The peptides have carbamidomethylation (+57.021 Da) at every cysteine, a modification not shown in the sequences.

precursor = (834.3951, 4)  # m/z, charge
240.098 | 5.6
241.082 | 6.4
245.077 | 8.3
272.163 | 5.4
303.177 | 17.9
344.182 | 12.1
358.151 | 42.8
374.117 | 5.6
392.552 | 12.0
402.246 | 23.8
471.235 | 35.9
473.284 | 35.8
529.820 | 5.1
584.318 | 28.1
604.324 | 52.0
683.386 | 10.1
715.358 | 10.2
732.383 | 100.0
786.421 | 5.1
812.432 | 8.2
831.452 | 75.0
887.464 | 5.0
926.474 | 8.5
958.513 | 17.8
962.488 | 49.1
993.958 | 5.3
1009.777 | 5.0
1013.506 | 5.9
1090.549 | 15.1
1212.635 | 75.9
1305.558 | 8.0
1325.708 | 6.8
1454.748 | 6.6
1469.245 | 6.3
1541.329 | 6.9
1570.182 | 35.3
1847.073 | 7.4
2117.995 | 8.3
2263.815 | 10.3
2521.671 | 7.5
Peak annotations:
  245.077 int. DE
  303.177 y2
  358.151 b3
  374.117 int. DEE
  402.246 y3
  471.235 b4
  473.284 y4
  584.318 b5
  604.324 y5
  683.386 b6
  715.358 y6-NH3
  732.383 y6
  812.432 b7
  831.452 y7
  926.474 b8
  962.488 y8
  1013.506 b9
  1090.549 y9
Suggested sequence: GYHLIVENSPGHYGALYDEEQMVQMAVQR (99%)
Modifications: none
Chemical formula: C146H220N40O46S2
Error: -1.0 ppm
Intensity explained: 67%
Backbone bonds with an ion: 15 of 28
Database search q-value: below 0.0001
Taxon: Schistosoma mansoni
Neutral mass: 3333.551 Da
Order taken from the database: G1-H3, P10-E20, Q28-R29

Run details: The origin of the sample is Schistosoma mansoni. Experimental condition: material: esophageal fragment; time: adult, 45 days after mouse infection. Peptides were produced with trypsin as the protease.